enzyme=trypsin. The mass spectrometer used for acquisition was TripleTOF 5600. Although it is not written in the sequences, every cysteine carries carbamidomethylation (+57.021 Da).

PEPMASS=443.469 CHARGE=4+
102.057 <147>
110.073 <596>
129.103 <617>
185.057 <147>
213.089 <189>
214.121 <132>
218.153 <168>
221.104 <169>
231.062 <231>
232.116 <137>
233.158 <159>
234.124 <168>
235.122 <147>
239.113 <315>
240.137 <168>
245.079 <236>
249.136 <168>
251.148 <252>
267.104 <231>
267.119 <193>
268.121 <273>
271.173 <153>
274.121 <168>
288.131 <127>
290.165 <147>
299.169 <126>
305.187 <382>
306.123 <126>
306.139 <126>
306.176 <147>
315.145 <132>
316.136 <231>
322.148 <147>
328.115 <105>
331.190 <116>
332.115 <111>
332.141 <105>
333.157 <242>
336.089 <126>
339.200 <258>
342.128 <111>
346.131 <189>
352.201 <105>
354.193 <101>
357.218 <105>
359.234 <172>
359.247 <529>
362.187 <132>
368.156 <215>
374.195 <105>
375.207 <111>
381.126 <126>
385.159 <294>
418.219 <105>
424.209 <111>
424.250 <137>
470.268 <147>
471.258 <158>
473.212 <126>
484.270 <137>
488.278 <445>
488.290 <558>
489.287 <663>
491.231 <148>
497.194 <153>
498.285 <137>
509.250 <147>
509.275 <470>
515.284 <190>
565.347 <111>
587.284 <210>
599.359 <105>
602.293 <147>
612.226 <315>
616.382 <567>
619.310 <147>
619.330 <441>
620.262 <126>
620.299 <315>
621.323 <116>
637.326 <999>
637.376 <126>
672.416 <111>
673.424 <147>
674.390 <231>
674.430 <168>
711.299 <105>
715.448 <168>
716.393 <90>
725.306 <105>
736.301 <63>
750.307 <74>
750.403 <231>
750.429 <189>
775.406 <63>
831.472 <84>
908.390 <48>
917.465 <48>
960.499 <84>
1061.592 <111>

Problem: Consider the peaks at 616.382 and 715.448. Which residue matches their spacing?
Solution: The two peaks differ by 99.066; this matches valine (V), residue mass 99.068.

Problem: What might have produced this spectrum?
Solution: DDTLHETEDVKEAIR
Reliability: 99%

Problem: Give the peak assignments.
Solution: 359.234 y3, 488.278 y4, 616.382 y5, 715.448 y6, 354.193 y9 3+, 231.062 b2, 332.115 b3, 711.299 b6, 271.173 y2-NH3, 470.268 y4-H2O, 471.258 y4-NH3, 599.359 y5-NH3, 102.057 E immonium, 110.073 H immonium

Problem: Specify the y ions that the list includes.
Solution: y3, y4, y5, y6 and y9.